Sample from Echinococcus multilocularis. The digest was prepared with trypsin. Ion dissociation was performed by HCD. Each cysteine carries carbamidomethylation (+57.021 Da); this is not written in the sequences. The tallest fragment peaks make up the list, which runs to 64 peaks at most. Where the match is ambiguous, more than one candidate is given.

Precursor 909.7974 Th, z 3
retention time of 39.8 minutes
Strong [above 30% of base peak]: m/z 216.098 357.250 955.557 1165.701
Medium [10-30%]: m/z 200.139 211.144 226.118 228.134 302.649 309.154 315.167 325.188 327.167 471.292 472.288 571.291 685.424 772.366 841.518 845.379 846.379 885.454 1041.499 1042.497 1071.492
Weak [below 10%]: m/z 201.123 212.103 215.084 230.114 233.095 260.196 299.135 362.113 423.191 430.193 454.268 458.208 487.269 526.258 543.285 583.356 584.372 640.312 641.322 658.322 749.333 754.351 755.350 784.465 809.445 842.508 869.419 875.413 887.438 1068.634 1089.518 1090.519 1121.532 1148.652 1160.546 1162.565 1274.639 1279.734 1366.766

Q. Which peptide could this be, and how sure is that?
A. TNVPQTMLSTQCSNPINGVTLNPLK
ID confidence: high, 99%

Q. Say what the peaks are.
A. IN-CO internal = 200.139; LS internal = 201.123; PI internal = 211.144; NP internal = 212.103; TM-H2O internal = 215.084; b2 = 216.098; PQ internal = 226.118; IN internal = 228.134; QT internal = 230.114; TM internal = 233.095; y2 = 260.196; SNP internal = 299.135; PQT-H2O internal = 309.154; b3 = 315.167; VPQ internal = 325.188; PQT internal = 327.167; y3 = 357.250; CSN internal = 362.113; y4-NH3 = 454.268; PQTM internal = 458.208; y4 = 471.292; PQTML internal = 571.291; y11^2+ = 583.356; y5 = 584.372; b6 = 641.322; PQTMLS internal = 658.322; y6 = 685.424; b7-H2O = 754.351; b7 = 772.366; y8 = 841.518; b8 = 885.454; y9 = 955.557; y10 = 1068.634; y11 = 1165.701; y12 = 1279.734; y13 = 1366.766

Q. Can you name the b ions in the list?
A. b2, b3, b6, b7 and b8.

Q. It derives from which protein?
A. Fatty acid amide hydrolase 1 (A0A068YAJ8), residues 181 to 205.

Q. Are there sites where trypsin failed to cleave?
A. It has none.